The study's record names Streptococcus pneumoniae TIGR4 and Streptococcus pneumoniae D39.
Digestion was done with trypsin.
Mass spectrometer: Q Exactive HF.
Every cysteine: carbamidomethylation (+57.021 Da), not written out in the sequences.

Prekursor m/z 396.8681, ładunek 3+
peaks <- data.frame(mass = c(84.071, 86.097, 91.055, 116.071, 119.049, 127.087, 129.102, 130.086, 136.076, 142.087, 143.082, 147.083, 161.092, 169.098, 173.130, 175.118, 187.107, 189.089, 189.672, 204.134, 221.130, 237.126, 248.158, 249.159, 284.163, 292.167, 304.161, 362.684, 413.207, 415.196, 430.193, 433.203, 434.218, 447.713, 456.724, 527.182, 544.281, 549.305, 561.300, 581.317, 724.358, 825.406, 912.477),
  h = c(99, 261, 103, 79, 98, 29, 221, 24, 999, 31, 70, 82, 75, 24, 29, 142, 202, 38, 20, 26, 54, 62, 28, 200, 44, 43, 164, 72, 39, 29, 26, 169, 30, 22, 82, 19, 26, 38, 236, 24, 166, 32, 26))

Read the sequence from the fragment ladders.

The precursor appears at m/z 396.8681 with charge 3+; its neutral mass is 1187.582 Da.

y ladder from the C-terminus, baseline water + proton = 19.018:
y1 175.118: +156.100 = R
y2 304.161: +129.043 = E
y3 433.203: +129.042 = E
y4 561.300: +128.097 = K
y5 724.358: +163.058 = Y
y6 825.406: +101.048 = T
How far from the last y ion to MH+? 363.18 = an open gap

These singly charged ions give only part of the sequence: {363.18}TYKEER.

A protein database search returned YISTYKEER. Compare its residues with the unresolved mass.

YIS weighs 363.179, for the gap of 363.18.
Calculated mass 1187.582 Da; observed 1187.582 Da.

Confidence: confident, 99%
Marked peaks: [(175.12, "y1"), (304.16, "y2"), (433.20, "y3"), (561.30, "y4"), (724.36, "y5"), (362.68, "y5²⁺"), (825.41, "y6"), (413.21, "y6²⁺"), (456.72, "y7²⁺"), (415.20, "y3-H2O"), (447.71, "y7-H2O²⁺"), (434.22, "b7-H2O²⁺"), (249.16, "a2"), (292.17, "int(YK)"), (86.10, "Imm-L/I"), (136.08, "Imm-Y")]